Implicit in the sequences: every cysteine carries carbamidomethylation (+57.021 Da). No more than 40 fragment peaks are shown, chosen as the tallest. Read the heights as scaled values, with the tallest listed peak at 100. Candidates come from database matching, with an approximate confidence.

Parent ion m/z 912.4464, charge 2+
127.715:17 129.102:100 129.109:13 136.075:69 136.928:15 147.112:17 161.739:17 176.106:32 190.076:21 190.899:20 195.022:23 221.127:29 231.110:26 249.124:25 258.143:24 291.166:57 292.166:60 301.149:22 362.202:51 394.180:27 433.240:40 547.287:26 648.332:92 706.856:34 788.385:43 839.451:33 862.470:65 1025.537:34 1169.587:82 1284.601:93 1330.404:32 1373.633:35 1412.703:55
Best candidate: FTYKDGSYTITNAASGK
ID confidence: 0.99
Close rivals: nothing close
Modifications: none
Molecular formula: C81H122N20O28
Theoretical neutral mass: 1822.8737 Da
Error: +2.5 ppm
Matched intensity: 81%
Backbone bonds with an ion: 12 of 16
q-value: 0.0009
Taxon: Pseudoramibacter alactolyticus
Precursor neutral mass: 1822.878 Da
Order taken from the database: F1-T2, G6-S7, T9-I10, S15-G16
Fragment matches: 129.102 -> y1-H2O; 136.075 -> immonium Y; 147.112 -> y1; 221.127 -> a2; 231.110 -> b2-H2O; 249.124 -> b2; 291.166 -> y3; 292.166 -> internal YK; 301.149 -> internal KDG; 362.202 -> y4; 394.180 -> b3-H2O; 433.240 -> y5; 547.287 -> y6; 648.332 -> y7; 706.856 -> y14(2+); 788.385 -> y15(2+); 862.470 -> y9; 1025.537 -> y10; 1169.587 -> y12; 1284.601 -> y13; 1373.633 -> b12-H2O; 1412.703 -> y14

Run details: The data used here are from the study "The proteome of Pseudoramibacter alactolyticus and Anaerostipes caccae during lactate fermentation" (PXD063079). The study's record names Anaerostipes caccae and Pseudoramibacter alactolyticus. enzyme=trypsin. Peptides were fragmented with HCD and the spectra were recorded on Q Exactive.